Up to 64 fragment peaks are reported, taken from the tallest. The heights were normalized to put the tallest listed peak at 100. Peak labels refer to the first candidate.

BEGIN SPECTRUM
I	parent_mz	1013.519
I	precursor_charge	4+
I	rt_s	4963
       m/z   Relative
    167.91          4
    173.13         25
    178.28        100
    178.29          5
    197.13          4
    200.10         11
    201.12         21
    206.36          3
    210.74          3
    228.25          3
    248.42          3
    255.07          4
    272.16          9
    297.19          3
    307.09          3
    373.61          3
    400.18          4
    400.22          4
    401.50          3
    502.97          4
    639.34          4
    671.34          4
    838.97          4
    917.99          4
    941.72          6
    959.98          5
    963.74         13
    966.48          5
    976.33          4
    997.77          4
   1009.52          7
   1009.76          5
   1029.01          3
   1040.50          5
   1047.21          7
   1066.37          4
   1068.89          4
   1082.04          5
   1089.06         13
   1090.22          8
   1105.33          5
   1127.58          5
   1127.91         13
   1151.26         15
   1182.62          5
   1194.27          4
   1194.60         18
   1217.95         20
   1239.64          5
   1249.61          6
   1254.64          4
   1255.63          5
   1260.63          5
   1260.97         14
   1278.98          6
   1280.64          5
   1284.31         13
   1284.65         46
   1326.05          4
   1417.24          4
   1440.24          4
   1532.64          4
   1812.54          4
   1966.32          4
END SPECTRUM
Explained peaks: a2 173.13; b2 201.12; b3 272.16; int. AQAE 400.18; b4 400.22; b7 671.34; y18²⁺ 1089.06; y28³⁺ 1127.58; y28³⁺ isotope 1127.91; y29³⁺ 1151.26; y30³⁺ 1194.27; y31³⁺ 1217.95; y10 1249.61; y21-NH3²⁺ 1254.64; y32³⁺ 1260.63; y32³⁺ isotope 1260.97; y33³⁺ 1284.31; y33³⁺ isotope 1284.65
Suggested sequence: TVAQAEALEEILEEYGKPIDYVINIEVDKDVLM[Oxidation]ER [tentative, 60%]
Neutral mass: 4050.047 Da

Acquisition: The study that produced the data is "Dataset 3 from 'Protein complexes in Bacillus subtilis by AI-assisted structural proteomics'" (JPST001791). Sample organism: Bacillus subtilis subsp. subtilis str. 168. Sample conditions: strain: 168; material: cells, soluble proteome; treatment: in-cell crosslinking with DSSO; extract: crosslinked peptides enriched by cation exchange and size exclusion chromatography. The sample was digested using trypsin. MS/MS acquired on Orbitrap Fusion Lumos.